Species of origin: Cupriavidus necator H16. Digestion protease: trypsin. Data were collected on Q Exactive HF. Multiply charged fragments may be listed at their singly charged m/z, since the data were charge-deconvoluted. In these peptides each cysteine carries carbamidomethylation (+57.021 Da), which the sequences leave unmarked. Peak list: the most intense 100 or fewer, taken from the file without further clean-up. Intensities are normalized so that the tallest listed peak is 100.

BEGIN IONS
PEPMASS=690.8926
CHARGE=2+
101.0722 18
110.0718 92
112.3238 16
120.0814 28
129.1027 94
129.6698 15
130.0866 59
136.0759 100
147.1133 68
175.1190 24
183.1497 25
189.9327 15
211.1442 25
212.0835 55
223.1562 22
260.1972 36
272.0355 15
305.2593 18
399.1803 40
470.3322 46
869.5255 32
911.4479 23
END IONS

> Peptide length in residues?
The peptide has 11 residues.

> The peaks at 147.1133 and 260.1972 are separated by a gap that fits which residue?
The separation is 113.0839, consistent with leucine or isoleucine (L/I) at residue mass 113.0841.

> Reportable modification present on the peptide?
No modification to report.

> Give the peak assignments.
Y immonium 136.0759, y_1-H2O 129.1027, H immonium 110.0718, y_1 147.1133, y_1-NH3 130.0866, y_4 470.3322, b_3 399.1803, y_2 260.1972, y_7 869.5255, F immonium 120.0814, int(PI-CO) 183.1497, int(PI) 211.1442, b_7 911.4479

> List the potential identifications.
1. FNHIHYVPILK (prob. 99%)

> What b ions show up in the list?
b3 and b7.

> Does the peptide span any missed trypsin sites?
Count: 0.

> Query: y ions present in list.
y1, y2, y4 and y7.